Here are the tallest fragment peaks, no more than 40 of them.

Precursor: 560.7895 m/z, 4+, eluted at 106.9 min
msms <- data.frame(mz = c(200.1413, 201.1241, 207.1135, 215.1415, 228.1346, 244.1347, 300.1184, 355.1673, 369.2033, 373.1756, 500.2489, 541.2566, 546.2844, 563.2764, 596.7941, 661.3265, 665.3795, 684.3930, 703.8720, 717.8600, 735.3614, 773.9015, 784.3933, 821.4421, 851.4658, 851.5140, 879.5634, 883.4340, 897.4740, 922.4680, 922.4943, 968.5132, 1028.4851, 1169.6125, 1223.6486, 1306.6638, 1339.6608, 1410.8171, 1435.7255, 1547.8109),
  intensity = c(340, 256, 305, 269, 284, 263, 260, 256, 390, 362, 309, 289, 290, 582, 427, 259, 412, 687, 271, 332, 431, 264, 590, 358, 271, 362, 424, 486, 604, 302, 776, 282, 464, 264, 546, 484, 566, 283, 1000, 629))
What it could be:
  SVGLSDIVMDTTVTHTTIHGR (prob. 90%)
Mass error: +1.0 ppm | Matched intensity: 25% | Cleavages seen: 7 of 20 | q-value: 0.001 | Protein: Basement membrane-specific heparan sulfate proteoglycan core protein (Hspg2, Q05793) | Protein positions: 704-724 | Peptide ends: one end was not made by the enzyme | Residues the ladder does not order: S1-G3, L4-V8, M9-D10, T11-V13, T16-I18, H19-R21
Annotated peaks: {"244.1347": "b3", "369.2033": "y3", "541.2566": "b6-H2O", "661.3265": "y12-NH3^2", "684.3930": "y6", "735.3614": "y13^2", "821.4421": "y7", "922.4943": "y8", "1223.6486": "y11"}

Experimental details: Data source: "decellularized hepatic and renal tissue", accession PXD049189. Organism(s): Mus musculus. Digest: trypsin. Mass spectrometer: impact II.